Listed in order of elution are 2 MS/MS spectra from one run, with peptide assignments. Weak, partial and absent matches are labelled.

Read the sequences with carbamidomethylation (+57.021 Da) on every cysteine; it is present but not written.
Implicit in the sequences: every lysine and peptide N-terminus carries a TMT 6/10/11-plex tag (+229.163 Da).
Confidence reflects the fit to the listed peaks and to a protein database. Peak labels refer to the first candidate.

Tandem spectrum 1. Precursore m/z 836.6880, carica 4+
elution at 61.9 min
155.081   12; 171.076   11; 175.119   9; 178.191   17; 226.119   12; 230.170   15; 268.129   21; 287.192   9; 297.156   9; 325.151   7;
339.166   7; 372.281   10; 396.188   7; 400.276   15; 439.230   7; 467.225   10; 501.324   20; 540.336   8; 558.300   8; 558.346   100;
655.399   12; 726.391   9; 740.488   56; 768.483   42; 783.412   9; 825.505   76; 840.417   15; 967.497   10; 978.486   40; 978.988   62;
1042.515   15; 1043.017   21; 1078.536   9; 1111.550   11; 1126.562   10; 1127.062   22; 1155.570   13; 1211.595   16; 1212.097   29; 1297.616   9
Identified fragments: none
Possible identities: not identified

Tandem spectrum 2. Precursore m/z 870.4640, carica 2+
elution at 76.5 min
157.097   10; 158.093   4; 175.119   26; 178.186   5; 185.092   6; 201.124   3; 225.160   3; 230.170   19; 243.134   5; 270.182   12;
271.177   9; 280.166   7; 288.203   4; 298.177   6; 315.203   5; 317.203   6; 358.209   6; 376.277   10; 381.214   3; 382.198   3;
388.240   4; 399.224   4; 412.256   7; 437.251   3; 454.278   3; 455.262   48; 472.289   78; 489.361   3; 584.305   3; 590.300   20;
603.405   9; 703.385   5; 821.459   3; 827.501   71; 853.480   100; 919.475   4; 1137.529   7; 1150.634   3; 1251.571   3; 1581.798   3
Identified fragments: 376.277 y1 | 489.361 y2 | 603.405 y3 | 1150.634 y7 | 317.203 b1 | 388.240 b2 | 590.300 b4 | 703.385 b5 | 1137.529 b8 | 1251.571 b9 | 919.475 y5-NH3 | 230.170 whole tag
Possible identities:
1. SASDLTW[+31.9898]DNLK (weak)

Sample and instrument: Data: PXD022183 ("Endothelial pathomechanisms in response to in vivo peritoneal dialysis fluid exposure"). organism=Homo sapiens. The study examines how exposure to conventional glucose-based peritoneal dialysis fluid changes the proteome of peritoneal vascular endothelium. Omental arterioles were micro-dissected from biopsies of children on peritoneal dialysis and of age-matched controls with normal renal function, then compared by TMT multiplexed proteomics; a parallel in vitro endothelial cell model tested dialysis fluid with and without alanyl-glutamine. Peptides were generated by digestion with trypsin. Tandem mass spectra were obtained on Q Exactive by means of HCD fragmentation.